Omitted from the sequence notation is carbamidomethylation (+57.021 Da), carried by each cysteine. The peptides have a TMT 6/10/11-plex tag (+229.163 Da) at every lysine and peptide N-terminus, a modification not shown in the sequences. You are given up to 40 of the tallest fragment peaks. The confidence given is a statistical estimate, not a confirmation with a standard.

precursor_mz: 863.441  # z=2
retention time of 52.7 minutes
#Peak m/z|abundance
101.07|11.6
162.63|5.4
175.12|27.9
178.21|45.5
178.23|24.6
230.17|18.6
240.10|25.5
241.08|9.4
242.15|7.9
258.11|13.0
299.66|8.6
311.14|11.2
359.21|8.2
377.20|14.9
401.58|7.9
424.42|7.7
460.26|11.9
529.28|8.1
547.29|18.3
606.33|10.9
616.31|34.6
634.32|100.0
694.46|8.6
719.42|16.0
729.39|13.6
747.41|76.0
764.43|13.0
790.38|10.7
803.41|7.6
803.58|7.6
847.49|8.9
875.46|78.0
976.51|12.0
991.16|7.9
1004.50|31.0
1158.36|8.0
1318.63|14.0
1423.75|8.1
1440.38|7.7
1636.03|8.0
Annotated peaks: 359.21 b1, 460.26 b2, 547.29 b3, 634.32 b4, 747.41 b5, 875.46 b6, 1004.50 b7, 1318.63 b10, 529.28 b3-H2O, 616.31 b4-H2O, 729.39 b5-H2O, 606.33 a4, 719.42 a5, 976.51 a7, 240.10 int QE-H2O, 242.15 int LQ, 258.11 int QE, 101.07 Imm-Q, 230.17 cleaved tag
Proposed peptide: ETSSLQEQADILY [0.99]
PTMs: only the fixed ones
Bonds covered: 8 of 12
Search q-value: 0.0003
Species: Mus musculus
Measured neutral mass: 1724.867 Da
Termini: one end was not made by the enzyme
Order not shown by the fragments: Q8-D10, I11-Y13

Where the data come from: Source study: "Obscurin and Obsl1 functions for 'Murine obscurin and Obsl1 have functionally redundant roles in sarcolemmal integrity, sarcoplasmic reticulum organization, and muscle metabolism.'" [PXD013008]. The sample comes from Mus musculus. Experimental condition: run type: fraction series; material: tibialis anterior muscle. The protein sample was treated with trypsin for digestion. The spectra come from LTQ Orbitrap Elite, and fragmentation was by HCD.